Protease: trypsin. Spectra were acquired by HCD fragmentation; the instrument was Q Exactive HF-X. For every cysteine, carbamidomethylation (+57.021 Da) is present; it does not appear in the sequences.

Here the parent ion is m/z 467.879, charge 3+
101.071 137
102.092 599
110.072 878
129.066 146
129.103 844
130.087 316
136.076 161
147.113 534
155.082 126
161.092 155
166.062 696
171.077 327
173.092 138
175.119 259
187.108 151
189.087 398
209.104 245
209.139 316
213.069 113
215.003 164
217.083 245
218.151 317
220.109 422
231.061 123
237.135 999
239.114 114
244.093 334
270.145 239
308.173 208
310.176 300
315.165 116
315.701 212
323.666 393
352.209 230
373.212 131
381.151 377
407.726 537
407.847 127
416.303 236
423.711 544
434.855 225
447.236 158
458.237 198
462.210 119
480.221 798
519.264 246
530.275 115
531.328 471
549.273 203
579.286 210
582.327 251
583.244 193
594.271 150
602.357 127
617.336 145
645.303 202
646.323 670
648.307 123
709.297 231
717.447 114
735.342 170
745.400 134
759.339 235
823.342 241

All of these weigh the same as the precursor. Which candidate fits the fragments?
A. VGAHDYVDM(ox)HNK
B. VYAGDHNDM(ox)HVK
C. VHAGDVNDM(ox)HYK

(C)
b and y ions with a match: 3 for A, 4 for B and 10 for C.

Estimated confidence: 0.99
Fragment ions:
b2 237.14
H immonium 110.07
y1-H2O 129.10
b5 480.22
y1 147.11
int HAGD 381.15
int AGD 244.09
a2 209.14
y1-NH3 130.09
y2 310.18
y6 823.34
y6-CH4SO 759.34
y5 709.30
y11+++ 434.86
b6 579.29
b3 308.17
y5-CH4SO 645.30
Y immonium 136.08
y3 447.24
y4 594.27
y4-CH4SO 530.28